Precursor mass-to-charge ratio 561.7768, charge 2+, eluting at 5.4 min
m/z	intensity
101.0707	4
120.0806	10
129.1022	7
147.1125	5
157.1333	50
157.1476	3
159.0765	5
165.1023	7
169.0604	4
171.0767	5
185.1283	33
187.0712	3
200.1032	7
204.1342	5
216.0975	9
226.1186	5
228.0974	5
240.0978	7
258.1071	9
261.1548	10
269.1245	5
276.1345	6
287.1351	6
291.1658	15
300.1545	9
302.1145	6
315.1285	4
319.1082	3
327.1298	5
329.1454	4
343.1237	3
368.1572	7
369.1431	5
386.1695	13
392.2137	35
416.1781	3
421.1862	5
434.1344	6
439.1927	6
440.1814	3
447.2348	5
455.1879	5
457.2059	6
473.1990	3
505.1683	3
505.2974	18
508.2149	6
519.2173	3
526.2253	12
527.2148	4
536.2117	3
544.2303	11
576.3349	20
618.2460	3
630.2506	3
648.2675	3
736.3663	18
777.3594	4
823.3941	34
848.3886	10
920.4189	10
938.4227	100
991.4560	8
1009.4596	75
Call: IADSC(cam)ALTSGK (confident)
Mods: carbamidomethylation on C5 | Chemical formula: C45H79N13O18S | Calculated monoisotopic mass: 1121.5387 Da | Intensity explained: 65% | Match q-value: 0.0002 | Neutral mass: 1121.539 Da | Order not fixed by the main ion series: none
Labelled peaks:
mz,ion
129.1022,y1-H2O
147.1125,y1
157.1333,a2
159.0765,int AD-CO
185.1283,b2
187.0712,int AD
204.1342,y2
291.1658,y3
300.1545,b3
319.1082,int SC(cam)A
392.2137,y4
434.1344,int ADSC(cam)
505.2974,y5
576.3349,y6
736.3663,y7
823.3941,y8
920.4189,y9-H2O
938.4227,y9
991.4560,y10-H2O
1009.4596,y10

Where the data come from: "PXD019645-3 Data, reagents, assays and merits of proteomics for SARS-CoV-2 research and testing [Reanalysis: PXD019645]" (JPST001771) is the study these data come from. The sample: material: cells. Peptides were generated by digestion with trypsin. Spectra were acquired on Orbitrap Fusion Lumos.